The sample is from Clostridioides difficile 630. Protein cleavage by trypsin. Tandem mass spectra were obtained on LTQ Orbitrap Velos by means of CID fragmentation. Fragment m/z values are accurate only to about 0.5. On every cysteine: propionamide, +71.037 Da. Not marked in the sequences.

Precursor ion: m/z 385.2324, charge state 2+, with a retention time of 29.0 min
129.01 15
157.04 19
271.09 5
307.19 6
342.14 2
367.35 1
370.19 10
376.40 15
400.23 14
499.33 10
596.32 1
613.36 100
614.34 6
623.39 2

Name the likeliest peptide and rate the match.
GVNVPGVK, 99%

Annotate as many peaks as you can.
400.23 (y4+) | 499.33 (y5+) | 613.36 (y6+) | 307.19 (y6++) | 157.04 (b2+) | 271.09 (b3+) | 370.19 (b4+) | 623.39 (b7+) | 596.32 (y6-NH3+) | 129.01 (a2+ or y1-H2O+) | 376.40 (precursor-H2O++) | 614.34 (y6+ iso1)

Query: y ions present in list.
y4, y5 and y6.

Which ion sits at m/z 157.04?
At m/z 157.04: b2+, corresponding to the first 2 residues (GV), charge 1+.

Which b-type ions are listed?
b2, b3, b4 and b7.

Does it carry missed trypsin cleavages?
None were missed.